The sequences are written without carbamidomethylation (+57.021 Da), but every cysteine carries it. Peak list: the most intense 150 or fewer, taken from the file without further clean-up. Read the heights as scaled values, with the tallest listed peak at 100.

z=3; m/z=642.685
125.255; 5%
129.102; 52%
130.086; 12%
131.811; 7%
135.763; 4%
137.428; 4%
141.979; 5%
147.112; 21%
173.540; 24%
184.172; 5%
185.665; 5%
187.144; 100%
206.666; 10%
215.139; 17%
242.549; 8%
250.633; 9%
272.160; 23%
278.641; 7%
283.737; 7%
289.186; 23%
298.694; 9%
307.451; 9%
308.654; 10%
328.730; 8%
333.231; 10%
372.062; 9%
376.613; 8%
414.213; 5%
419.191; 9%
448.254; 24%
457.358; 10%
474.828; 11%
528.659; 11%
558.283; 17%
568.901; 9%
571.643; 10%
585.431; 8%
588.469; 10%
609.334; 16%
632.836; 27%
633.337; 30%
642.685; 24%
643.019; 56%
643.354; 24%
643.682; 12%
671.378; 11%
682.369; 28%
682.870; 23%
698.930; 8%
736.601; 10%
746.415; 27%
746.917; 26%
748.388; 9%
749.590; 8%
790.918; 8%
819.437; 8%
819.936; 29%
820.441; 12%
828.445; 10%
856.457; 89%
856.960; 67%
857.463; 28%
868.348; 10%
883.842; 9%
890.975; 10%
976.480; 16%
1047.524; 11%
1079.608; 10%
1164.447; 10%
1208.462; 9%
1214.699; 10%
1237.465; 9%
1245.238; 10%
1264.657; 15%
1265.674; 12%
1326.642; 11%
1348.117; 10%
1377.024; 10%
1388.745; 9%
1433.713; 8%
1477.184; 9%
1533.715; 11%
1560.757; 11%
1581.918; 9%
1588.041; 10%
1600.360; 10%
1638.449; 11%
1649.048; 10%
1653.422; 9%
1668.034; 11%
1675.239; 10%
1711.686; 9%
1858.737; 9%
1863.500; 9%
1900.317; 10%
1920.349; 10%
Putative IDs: {"TLGYKVPRNPELGPDAAK": 0.99}
Modifications: none
Calculated mass: 1925.0371 Da
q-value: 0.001
Precursor neutral mass: 1925.033 Da
Fragment ions: 147.112 y1 | 289.186 y3 | 558.283 y6 | 1264.657 y12 | 632.836 y12^2 | 682.369 y13^2 | 746.415 y14^2 | 856.457 y16^2 | 215.139 b2 | 272.160 b3 | 819.437 b15^2 | 129.102 y1-H2O | 130.086 y1-NH3 | 187.144 a2 | 642.685 parent^3 | 448.254 internal-GYKV | 633.337 y12^2 iso1 | 643.019 parent^3 iso1 | 643.354 parent^3 iso2 | 682.870 y13^2 iso1 | 746.917 y14^2 iso1 | 856.960 y16^2 iso1 | 857.463 y16^2 iso2

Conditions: Proteins were digested with trypsin. Instrument for these spectra: Orbitrap Fusion.